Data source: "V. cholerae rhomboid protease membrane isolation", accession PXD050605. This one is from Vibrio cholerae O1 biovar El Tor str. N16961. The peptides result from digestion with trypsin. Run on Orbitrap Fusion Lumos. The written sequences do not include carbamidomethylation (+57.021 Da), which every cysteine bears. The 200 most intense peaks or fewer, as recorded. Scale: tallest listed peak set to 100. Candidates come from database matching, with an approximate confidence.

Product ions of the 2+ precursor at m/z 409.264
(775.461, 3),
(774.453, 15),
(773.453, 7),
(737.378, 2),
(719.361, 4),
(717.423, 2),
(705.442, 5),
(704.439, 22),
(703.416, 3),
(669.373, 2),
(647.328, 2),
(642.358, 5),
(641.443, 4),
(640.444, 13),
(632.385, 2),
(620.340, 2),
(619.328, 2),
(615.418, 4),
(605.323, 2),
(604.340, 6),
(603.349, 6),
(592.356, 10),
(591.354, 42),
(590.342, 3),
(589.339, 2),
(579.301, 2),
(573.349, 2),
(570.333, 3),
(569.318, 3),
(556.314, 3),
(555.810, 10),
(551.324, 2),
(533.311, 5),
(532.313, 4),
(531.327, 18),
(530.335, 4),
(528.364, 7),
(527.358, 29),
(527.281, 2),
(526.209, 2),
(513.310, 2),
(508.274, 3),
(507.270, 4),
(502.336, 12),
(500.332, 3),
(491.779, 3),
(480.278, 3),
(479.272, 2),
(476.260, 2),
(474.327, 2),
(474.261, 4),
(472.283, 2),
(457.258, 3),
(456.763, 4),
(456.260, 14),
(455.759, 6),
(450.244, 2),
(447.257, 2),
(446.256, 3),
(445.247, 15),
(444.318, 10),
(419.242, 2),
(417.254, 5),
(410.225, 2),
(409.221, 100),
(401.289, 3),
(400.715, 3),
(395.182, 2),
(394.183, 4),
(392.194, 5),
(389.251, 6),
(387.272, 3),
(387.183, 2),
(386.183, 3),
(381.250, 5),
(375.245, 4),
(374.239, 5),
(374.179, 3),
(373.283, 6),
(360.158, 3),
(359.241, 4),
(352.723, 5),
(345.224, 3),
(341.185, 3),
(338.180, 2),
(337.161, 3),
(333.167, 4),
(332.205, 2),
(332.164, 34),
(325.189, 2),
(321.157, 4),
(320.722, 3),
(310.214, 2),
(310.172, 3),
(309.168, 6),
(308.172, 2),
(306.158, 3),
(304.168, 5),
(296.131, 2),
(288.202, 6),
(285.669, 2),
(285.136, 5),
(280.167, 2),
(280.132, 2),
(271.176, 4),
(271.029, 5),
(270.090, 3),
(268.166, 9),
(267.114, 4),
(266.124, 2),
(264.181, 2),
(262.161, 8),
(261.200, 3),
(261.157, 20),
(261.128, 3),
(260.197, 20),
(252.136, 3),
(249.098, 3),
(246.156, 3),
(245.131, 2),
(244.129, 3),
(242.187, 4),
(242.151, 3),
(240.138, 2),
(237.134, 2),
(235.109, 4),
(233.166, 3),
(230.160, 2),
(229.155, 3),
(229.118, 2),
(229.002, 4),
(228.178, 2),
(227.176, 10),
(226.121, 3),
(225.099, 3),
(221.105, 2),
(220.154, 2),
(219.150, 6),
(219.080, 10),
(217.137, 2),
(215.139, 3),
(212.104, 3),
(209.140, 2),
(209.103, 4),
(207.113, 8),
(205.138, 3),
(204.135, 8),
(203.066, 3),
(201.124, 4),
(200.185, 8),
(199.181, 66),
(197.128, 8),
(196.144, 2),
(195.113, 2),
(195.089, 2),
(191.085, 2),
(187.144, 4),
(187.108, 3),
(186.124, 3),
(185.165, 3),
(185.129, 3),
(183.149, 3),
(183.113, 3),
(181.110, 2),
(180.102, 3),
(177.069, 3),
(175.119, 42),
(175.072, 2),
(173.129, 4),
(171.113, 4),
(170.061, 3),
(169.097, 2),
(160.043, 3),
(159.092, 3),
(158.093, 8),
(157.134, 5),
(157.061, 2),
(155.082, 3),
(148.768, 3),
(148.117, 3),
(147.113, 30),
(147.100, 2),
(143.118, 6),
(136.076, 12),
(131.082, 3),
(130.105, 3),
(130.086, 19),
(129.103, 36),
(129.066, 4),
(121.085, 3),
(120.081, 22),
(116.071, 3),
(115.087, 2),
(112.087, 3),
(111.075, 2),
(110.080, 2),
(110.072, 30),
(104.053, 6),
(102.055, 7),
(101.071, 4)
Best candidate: LIM(+15.99)AIIK
Match confidence: very strong, 99%
Alternative assignments: none found
PTMs: oxidation on M3
Formula: C38H72N8O9S
Calculated mass: 816.5143 Da
Matched intensity: 34%
Backbone bonds with an ion: 6 of 6
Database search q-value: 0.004
Protein: Phosphate-specific transport system accessory protein PhoU (VC_0727, Q9KU03)
Annotation:
a2	199.181
y5	591.354
y1-H2O	129.103
int. IM(+15.99)A	332.164
y1	147.113
y5-CH4SO	527.358
y6	704.439
y2	260.197
y1-NH3	130.086
b4	445.247
y6-CH4SO	640.444
b2	227.176
y5+i	592.356
y4	444.318
a2+i	200.185
y5-CH4SO+i	528.364
y3	373.283
immonium M	104.053
y6+i	705.442
b4-CH4SO	381.250
y6^2	352.723
a4	417.254
int. IM(+15.99)A+i	333.167
y6-CH4SO+i	641.443
y2-H2O	242.187
y2+i	261.200
y1+i	148.117
y1-H2O+i	130.105
y6-CH4SO^2	320.722
b2+i	228.178
b3-CH4SO	310.214